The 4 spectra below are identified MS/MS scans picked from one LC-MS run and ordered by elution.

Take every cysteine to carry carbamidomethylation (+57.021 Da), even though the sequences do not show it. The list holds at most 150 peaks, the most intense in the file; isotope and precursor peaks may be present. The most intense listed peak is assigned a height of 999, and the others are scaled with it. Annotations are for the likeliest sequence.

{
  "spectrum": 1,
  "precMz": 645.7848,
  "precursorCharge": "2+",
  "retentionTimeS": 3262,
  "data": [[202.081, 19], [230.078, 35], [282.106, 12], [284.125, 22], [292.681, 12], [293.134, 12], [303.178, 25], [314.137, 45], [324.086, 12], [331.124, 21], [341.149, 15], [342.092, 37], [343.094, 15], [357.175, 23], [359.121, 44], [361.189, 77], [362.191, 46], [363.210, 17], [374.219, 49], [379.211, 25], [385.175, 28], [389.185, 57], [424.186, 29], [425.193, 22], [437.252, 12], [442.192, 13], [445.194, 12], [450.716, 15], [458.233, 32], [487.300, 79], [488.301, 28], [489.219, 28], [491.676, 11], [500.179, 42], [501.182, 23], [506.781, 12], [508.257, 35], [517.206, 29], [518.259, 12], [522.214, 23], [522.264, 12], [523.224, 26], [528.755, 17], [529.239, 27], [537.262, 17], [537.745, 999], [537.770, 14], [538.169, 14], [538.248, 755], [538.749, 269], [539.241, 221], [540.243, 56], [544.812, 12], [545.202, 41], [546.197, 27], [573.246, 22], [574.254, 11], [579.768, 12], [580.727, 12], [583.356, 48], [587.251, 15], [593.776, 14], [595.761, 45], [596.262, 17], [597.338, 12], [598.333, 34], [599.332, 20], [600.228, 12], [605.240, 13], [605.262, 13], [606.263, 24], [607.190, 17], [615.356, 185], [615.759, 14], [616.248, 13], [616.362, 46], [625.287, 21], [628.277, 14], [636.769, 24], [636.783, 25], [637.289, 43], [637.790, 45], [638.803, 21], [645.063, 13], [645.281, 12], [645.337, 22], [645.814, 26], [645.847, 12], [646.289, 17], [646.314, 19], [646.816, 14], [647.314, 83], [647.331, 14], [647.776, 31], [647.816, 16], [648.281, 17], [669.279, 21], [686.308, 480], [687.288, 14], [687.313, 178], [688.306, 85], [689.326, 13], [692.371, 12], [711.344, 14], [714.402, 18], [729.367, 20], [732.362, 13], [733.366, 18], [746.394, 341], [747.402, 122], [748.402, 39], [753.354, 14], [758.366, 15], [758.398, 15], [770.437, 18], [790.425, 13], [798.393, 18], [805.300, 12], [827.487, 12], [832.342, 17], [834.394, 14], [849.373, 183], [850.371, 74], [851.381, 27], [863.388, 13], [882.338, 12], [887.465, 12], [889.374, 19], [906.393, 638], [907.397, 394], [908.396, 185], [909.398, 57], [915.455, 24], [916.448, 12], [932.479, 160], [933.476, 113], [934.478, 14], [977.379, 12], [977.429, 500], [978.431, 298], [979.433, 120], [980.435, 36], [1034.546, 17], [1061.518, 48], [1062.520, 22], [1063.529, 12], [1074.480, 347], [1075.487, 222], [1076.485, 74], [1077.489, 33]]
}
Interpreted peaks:
internal DPA 284.125
b3 314.137
internal DPAG 341.149
a4 357.175
y3 379.211
b4 385.175
internal PAGY 389.185
b5-H2O 424.186
b5 442.192
y7-NH3++ 445.194
y8++ 489.219
y4-NH3 522.214
y9-NH3++ 529.239
y9++ 537.745
y9++ isotope 538.248
y9++ 2nd isotope 538.749
y4 539.241
y4 isotope 540.243
b6-H2O 587.251
b6 605.262
precursor-H2O++ 636.783
y5-NH3 669.279
y5 686.308
y5 isotope 687.313
y6-NH3 832.342
y6 849.373
y6 isotope 850.371
y6 2nd isotope 851.381
y7-NH3 889.374
y7 906.393
y7 isotope 907.397
y7 2nd isotope 908.396
y7 3rd isotope 909.398
y8 977.429
y8 isotope 978.431
y8 2nd isotope 979.433
y8 3rd isotope 980.435
y9 1074.480
y9 isotope 1075.487
y9 2nd isotope 1076.485
y9 3rd isotope 1077.489
Shortlist:
- TDPAGYFCGFR [99%]
Chemical formula: C58H79N15O17S; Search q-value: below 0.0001; Neutral mass: 1289.555 Da; Order not fixed by the main ion series: T1-D2, G9-R11

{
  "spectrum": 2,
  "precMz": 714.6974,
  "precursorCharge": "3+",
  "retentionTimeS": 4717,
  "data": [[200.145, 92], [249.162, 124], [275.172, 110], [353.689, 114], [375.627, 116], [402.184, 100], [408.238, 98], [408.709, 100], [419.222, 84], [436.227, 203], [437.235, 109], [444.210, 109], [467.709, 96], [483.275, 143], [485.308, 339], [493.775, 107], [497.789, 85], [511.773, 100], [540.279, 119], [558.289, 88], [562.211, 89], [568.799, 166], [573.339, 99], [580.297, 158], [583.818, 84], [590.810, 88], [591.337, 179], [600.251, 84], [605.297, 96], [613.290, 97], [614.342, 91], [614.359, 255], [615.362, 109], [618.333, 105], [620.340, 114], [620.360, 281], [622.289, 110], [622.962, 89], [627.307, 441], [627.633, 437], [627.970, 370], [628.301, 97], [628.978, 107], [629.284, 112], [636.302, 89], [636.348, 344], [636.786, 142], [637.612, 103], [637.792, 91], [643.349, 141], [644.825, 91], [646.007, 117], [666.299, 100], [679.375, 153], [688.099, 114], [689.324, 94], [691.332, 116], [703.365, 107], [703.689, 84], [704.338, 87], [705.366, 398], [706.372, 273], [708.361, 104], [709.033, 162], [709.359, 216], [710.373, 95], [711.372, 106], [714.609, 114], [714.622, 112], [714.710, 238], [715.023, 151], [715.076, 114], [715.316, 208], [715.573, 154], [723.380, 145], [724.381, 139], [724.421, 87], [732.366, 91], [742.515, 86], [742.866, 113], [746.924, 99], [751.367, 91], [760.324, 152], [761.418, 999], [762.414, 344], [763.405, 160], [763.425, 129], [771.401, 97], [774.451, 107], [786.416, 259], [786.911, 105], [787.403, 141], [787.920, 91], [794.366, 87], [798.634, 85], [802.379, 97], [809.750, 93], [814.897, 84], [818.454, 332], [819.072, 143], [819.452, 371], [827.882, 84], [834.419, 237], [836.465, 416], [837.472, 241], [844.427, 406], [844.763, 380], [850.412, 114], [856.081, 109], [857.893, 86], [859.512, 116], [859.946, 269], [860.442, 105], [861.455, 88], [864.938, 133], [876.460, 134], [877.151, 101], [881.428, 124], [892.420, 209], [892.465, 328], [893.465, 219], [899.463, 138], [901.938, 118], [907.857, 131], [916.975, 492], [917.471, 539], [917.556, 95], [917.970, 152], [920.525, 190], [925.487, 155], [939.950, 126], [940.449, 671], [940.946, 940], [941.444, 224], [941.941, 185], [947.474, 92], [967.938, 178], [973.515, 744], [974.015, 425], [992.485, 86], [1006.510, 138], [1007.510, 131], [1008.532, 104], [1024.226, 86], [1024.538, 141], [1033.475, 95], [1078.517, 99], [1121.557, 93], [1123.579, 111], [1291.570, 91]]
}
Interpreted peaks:
y3 275.172
y5 485.308
b10++ 511.773
b11++ 568.799
y6 614.359
y6 isotope 615.362
b7-H2O 618.333
b7 636.348
b13++ 691.332
b8-H2O 705.366
b8-H2O isotope 706.372
precursor-NH3+++ 709.033
y12++ 710.373
b8 723.380
y7 761.418
y7 isotope 762.414
b9-H2O 818.454
b9 836.465
b9 isotope 837.472
y8 892.465
y8 isotope 893.465
y9 1006.510
y9 isotope 1007.510
Shortlist:
- GHSVAALSLWNNMFEPIGAK [99%]
Chemical formula: C97H148N26O27S; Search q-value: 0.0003; Neutral mass: 2141.070 Da; Order not fixed by the main ion series: G1-L7, P16-I17, G18-K20

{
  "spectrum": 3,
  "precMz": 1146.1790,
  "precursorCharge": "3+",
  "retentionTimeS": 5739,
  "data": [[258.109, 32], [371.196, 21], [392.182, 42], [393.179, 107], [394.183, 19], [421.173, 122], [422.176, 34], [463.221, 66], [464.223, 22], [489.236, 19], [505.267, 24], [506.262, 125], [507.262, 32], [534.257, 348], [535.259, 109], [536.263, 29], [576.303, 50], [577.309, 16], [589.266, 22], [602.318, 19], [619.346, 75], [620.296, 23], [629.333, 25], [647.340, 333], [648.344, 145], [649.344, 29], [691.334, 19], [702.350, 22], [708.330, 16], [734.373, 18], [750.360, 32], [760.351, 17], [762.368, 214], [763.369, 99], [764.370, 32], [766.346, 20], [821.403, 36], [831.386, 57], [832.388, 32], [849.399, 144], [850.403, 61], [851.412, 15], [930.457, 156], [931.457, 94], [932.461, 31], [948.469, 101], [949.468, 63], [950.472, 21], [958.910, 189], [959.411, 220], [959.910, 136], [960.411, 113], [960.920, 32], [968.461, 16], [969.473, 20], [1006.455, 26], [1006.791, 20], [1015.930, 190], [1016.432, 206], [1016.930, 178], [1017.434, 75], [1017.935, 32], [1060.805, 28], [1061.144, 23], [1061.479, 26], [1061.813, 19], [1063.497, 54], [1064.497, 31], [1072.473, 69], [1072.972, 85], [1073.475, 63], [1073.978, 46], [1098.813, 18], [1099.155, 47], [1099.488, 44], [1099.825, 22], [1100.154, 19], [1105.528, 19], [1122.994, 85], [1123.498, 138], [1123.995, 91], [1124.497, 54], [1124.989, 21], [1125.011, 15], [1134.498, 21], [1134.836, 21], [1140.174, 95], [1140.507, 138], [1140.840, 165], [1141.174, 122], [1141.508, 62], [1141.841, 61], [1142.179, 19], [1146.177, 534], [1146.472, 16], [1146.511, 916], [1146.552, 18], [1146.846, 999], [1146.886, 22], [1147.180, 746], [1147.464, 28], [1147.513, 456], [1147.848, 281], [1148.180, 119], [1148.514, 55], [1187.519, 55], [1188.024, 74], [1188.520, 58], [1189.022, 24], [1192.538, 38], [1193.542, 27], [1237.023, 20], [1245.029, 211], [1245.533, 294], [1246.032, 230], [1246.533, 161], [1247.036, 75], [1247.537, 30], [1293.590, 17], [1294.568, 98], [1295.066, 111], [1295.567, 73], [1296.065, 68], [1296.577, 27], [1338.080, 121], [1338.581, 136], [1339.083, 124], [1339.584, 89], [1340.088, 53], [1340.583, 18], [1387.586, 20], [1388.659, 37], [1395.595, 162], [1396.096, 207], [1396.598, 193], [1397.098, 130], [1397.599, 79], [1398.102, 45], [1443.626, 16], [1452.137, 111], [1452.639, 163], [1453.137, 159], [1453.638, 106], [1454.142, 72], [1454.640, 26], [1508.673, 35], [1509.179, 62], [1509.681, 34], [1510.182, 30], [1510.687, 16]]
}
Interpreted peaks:
b3 258.109
internal DYL 392.182
a4 393.179
a4 isotope 394.183
b4 421.173
b4 isotope 422.176
internal ADYL 463.221
internal ADYL isotope 464.223
internal DYLL 505.267
a5 506.262
a5 isotope 507.262
b5 534.257
b5 isotope 535.259
b5 2nd isotope 536.263
a6 619.346
b6-H2O 629.333
b6 647.340
b6 isotope 648.344
b6 2nd isotope 649.344
y11++ 708.330
a7 734.373
y6 750.360
b7 762.368
b7 isotope 763.369
b7 2nd isotope 764.370
y7 821.403
b8-H2O 831.386
b8-H2O isotope 832.388
b8 849.399
b8 isotope 850.403
b8 2nd isotope 851.412
y15++ 958.910
y15++ isotope 959.411
y15++ 2nd isotope 959.910
y15++ 3rd isotope 960.411
y8 968.461
y16++ 1015.930
y16++ isotope 1016.432
y16++ 2nd isotope 1016.930
y16++ 3rd isotope 1017.434
y27+++ 1098.813
y27+++ isotope 1099.155
y27+++ 2nd isotope 1099.488
y27+++ 3rd isotope 1099.825
y9 1105.528
precursor-H2O+++ 1140.174
precursor-H2O+++ isotope 1140.507
precursor-H2O+++ 2nd isotope 1140.840
precursor-H2O+++ 3rd isotope 1141.174
precursor+++ 1146.177
precursor+++ isotope 1146.511
precursor+++ 2nd isotope 1146.846
precursor+++ 3rd isotope 1147.180
y21++ 1294.568
y21++ isotope 1295.066
y21++ 2nd isotope 1295.567
y21++ 3rd isotope 1296.065
y22++ 1338.080
y22++ isotope 1338.581
y22++ 2nd isotope 1339.083
y22++ 3rd isotope 1339.584
b13-H2O 1388.659
y23++ 1395.595
y23++ isotope 1396.096
y23++ 2nd isotope 1396.598
y23++ 3rd isotope 1397.098
y24++ 1452.137
y24++ isotope 1452.639
y24++ 2nd isotope 1453.137
y24++ 3rd isotope 1453.638
y25++ 1508.673
y25++ isotope 1509.179
y25++ 2nd isotope 1509.681
y25++ 3rd isotope 1510.182
Shortlist:
- AADYLLDSIDETVNPCEDFYHFACGSWLK [99%]
Chemical formula: C154H218N36O50S2; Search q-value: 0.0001; Neutral mass: 3435.515 Da; Order not fixed by the main ion series: I9-V13, P15-D18, F19-Y20, C24-K29

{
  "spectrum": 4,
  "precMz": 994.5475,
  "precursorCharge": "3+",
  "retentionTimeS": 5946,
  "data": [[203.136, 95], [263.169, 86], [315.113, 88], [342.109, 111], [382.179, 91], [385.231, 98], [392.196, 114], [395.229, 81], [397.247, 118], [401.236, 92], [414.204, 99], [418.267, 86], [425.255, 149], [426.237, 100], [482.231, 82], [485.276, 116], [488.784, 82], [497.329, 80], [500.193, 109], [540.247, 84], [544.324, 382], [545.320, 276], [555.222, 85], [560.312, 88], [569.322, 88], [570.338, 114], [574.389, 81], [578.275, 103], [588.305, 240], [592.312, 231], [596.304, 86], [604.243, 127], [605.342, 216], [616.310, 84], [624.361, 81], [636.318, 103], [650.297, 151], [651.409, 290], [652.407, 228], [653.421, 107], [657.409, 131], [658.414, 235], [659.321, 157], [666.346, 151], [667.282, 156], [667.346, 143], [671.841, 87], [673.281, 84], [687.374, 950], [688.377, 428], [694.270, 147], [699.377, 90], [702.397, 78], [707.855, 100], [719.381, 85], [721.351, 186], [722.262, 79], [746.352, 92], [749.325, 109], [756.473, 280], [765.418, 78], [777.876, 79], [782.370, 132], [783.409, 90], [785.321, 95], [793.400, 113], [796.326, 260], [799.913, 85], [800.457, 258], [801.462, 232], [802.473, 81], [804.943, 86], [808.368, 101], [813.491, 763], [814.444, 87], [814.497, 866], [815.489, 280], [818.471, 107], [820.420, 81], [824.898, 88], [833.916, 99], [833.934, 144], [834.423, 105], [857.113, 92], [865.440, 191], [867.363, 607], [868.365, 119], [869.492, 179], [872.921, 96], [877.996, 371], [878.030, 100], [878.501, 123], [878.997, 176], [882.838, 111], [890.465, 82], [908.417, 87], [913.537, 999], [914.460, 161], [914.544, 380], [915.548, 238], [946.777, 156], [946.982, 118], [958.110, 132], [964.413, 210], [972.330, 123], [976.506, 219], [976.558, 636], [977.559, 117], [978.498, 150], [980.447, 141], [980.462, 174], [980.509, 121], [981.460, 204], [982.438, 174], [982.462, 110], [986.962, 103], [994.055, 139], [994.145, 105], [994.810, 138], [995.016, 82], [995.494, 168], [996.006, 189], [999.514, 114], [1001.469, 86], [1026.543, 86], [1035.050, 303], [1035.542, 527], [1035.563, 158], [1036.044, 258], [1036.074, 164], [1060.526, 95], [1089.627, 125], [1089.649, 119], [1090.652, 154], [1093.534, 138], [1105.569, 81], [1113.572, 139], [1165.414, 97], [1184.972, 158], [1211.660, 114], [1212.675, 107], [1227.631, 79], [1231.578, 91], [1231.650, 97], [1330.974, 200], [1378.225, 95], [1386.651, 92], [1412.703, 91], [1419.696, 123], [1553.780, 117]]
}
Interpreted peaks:
internal PGC 315.113
y8++ 488.784
y4 544.324
y9++ 545.320
internal PVDIY 588.305
b6 651.409
b6 isotope 652.407
y5 657.409
internal PVDIYV 687.374
internal PVDIYV isotope 688.377
y6 756.473
y7 813.491
y16-NH3++ 869.492
y16++ 877.996
y16++ isotope 878.501
y16++ 2nd isotope 878.997
b8 913.537
b8 isotope 914.544
b8 2nd isotope 915.548
y8 976.558
y8 isotope 977.559
y19-NH3++ 1026.543
y19++ 1035.050
y9 1089.649
y9 isotope 1090.652
b11 1227.631
y25++ 1378.225
Shortlist:
- IIPVDIYVPGCPPSAEALLYGVLQLQR [90%]
Chemical formula: C138H221N33O38S; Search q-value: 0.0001; Neutral mass: 2980.621 Da; Order not fixed by the main ion series: P3-I6, Y7-V8, P9-C11, P12-L18, Q24-R27

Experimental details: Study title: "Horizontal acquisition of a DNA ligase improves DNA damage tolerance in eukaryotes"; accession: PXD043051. Derived from Adineta vaga. Experimental condition: material: whole animal soluble protein extract. Enzyme: trypsin. MS used: timsTOF Pro.